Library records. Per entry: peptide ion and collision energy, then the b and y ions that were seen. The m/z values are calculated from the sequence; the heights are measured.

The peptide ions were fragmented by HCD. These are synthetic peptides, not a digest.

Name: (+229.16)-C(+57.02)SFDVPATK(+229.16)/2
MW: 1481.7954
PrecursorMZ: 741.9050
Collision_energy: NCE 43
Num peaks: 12
323.210 2 y4++
376.276 24 y1
390.201 27 b1
477.233 17 b2
477.323 17 y2
548.361 5 y3
624.301 8 b3
645.413 49 y4
739.328 100 b4
744.482 9 y5
838.397 10 b5
935.449 2 b6

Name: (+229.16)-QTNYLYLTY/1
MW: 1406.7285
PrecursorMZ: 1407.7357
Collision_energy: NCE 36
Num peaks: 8
283.129 1 y2
358.229 38 b1
459.276 23 b2
573.319 85 b3
736.383 100 b4
849.467 61 b5
1012.530 26 b6
1125.614 4 b7

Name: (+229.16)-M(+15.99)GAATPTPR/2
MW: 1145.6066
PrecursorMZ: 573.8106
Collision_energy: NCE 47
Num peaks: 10
175.119 76 y1
272.172 67 y2
434.227 9 b2
470.272 80 y4
505.264 15 b3
576.301 15 b4
642.357 17 y6
677.349 15 b5
713.394 35 y7
770.416 100 y8

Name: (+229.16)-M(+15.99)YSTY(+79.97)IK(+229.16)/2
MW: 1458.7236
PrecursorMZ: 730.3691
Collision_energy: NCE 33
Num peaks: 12
376.276 100 y1
377.206 61 b1
417.222 3 y4++
489.360 25 y2
540.269 36 b2
627.301 15 b3
728.349 6 b4
732.389 29 y3
833.437 29 y4
920.469 46 y5
971.378 5 b5
1083.532 37 y6

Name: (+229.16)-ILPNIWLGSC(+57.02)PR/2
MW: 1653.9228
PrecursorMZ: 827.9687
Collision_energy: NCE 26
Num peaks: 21
175.119 2 y1
272.172 5 y2
343.254 64 b1
432.202 2 y3
456.338 100 b2
576.256 9 y5
600.303 4 y10++
656.845 21 y11++
667.434 5 b4
689.340 5 y6
780.518 14 b5
875.419 11 y7
966.597 7 b6
988.503 3 y8
1079.682 9 b7
1102.546 3 y9
1136.703 3 b8
1199.599 92 y10
1223.735 3 b9
1312.683 42 y11
1383.766 6 b10

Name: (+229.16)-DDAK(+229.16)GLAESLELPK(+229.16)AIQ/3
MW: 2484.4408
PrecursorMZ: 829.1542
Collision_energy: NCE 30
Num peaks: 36
147.076 6 y1
260.160 2 y2
345.197 9 b1
393.258 9 y5++
444.763 6 b4++
449.800 4 y6++
460.224 22 b2
473.274 6 b5++
529.816 22 b6++
531.261 1 b3
565.335 20 b7++
629.856 43 b8++
673.372 35 b9++
688.456 4 y4
729.914 34 b10++
785.508 74 y5
794.435 100 b11++
850.977 67 b12++
888.519 1 b4
898.592 16 y6
978.101 1 y14++
1013.619 9 y15++
1027.635 12 y7
1058.625 2 b6
1071.133 2 y16++
1078.133 2 b14++
1113.651 2 b15++
1129.662 2 b7
1140.719 4 y8
1170.193 2 b16++
1227.751 7 y9
1258.704 1 b8
1356.794 3 y10
1427.831 2 y11
1587.863 3 b11
1700.947 2 b12

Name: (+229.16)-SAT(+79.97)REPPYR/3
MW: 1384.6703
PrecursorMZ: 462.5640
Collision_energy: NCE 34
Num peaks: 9
175.119 65 y1
266.648 27 y4++
317.202 4 b1
338.182 10 y2
388.239 8 b2
409.219 12 y6++
435.235 25 y3
532.288 100 y4
661.330 15 y5

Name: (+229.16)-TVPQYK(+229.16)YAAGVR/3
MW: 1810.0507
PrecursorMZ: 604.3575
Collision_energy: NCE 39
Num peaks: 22
175.119 45 y1
274.187 2 y2
331.218 64 b1
402.246 4 y4
430.286 64 b2
473.283 8 y5
497.306 5 y7++
578.837 8 y8++
588.363 27 b6++
636.346 13 y6
642.867 3 y9++
655.398 10 b4
669.895 15 b7++
691.393 100 y10++
705.413 14 b8++
740.927 29 y11++
769.443 22 b10++
818.461 9 b5
818.977 14 b11++
993.604 2 y7
1156.668 2 y8
1381.779 7 y10

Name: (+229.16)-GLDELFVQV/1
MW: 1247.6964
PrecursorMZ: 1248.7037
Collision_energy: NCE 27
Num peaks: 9
246.145 1 y2
287.192 2 b1
400.276 7 b2
515.303 35 b3
644.345 29 b4
757.429 55 b5
904.498 90 b6
1003.566 100 b7
1131.625 55 b8

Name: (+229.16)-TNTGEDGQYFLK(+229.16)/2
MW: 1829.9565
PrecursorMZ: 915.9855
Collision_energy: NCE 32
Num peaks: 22
331.218 26 b1
376.276 84 y1
445.261 21 b2
489.360 40 y2
546.308 17 b3
603.330 10 b4
636.428 33 y3
732.373 23 b5
799.492 28 y4
847.399 100 b6
904.421 11 b7
927.550 5 y5
984.572 81 y6
1032.479 34 b8
1099.599 18 y7
1195.543 26 b9
1228.641 5 y8
1285.663 15 y9
1342.611 23 b10
1386.710 11 y10
1455.695 20 b11
1500.753 12 y11

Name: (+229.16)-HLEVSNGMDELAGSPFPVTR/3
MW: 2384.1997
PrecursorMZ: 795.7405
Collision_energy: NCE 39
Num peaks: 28
175.119 19 y1
276.167 7 y2
305.182 19 b3++
354.716 17 b4++
367.229 32 b1
398.232 8 b5++
455.253 43 b6++
472.288 44 y4
480.313 27 b2
483.764 81 b7++
549.284 6 b8++
606.798 46 b9++
609.356 72 b3
671.319 23 b10++
708.424 57 b4
716.409 75 y6
795.456 43 b5
803.441 19 y7
860.462 100 y8
909.499 14 b6
931.500 91 y9
966.521 26 b7
1044.584 18 y10
1097.561 9 b8
1173.626 8 y11
1212.588 12 b9
1288.653 11 y12
1341.631 9 b10

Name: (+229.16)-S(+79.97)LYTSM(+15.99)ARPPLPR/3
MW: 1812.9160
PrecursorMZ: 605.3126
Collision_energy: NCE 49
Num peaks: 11
175.119 78 y1
241.658 3 y4++
272.172 38 y2
290.184 17 y5++
368.235 7 y6++
385.256 5 y3
397.169 16 b1
403.753 11 y7++
482.309 39 y4
579.361 100 y5
673.316 3 b3

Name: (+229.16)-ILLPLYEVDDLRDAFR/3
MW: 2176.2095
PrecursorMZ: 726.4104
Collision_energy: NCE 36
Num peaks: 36
175.119 31 y1
322.187 3 y2
332.680 2 y5++
343.254 30 b1
389.222 100 y6++
393.224 36 y3
446.735 34 y7++
456.338 45 b2
504.249 4 y8++
508.251 11 y4
553.783 17 y9++
569.422 76 b3
618.304 2 y10++
666.475 3 b4
699.836 4 y11++
756.378 2 y12++
777.437 8 y6
779.559 33 b5
804.904 34 y13++
835.490 2 b12++
861.446 11 y14++
892.464 7 y7
893.003 17 b13++
917.989 19 y15++
928.522 3 b14++
942.623 7 b6
1002.056 8 b15++
1007.490 2 y8
1071.665 9 b7
1106.559 2 y9
1170.734 2 b8
1235.601 1 y10
1285.760 5 b9
1398.665 1 y11
1400.787 8 b10
1608.802 3 y13

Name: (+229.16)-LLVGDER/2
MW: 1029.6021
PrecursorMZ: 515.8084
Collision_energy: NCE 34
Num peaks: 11
175.119 15 y1
304.162 100 y2
343.254 10 b1
456.338 9 b2
476.210 1 y4
555.407 6 b3
575.278 2 y5
612.428 3 b4
688.362 4 y6
727.455 48 b5
856.498 3 b6